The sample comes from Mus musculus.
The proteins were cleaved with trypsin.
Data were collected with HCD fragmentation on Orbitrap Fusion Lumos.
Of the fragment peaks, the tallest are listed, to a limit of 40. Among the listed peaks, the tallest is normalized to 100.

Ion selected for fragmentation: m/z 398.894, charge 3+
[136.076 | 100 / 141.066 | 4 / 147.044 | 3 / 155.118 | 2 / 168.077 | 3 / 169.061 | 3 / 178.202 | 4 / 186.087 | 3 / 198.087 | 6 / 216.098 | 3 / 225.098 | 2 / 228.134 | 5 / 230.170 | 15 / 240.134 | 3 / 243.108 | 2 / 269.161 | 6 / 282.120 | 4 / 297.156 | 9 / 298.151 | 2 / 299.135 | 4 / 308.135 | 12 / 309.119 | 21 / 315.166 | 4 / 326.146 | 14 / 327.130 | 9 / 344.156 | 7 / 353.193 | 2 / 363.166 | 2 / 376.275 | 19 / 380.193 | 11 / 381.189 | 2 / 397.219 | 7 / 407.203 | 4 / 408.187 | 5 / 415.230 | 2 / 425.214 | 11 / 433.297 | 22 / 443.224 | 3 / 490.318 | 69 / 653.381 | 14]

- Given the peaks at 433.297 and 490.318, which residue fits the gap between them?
  The gap comes to 57.021. The residue that fits is glycine (G), residue mass 57.021.

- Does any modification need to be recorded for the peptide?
  Yes, the peptide has a TMT 6/10/11-plex tag on K10.

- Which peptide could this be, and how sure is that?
  QGGTVVYGGK(+229.16) 99%

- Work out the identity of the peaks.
  imm(Y) 136.076, b2-18 168.077, b2-17 169.061, b2 186.087, internal GGT-18 198.087, internal GGT 216.098, b3-18 225.098, intact tag 230.170, b3 243.108, internal GGTV 315.166, b4-18 326.146, b4-17 327.130, b4 344.156, y1 376.275, a5 415.230, b5-18 425.214, y2 433.297, b5 443.224, y3 490.318, y4 653.381

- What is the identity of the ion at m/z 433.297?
  The m/z 433.297 peak is y2, meaning the last 2 residues (GK), charge 1+.

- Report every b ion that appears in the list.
  b2, b3, b4 and b5.

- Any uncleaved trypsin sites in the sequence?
  It has none.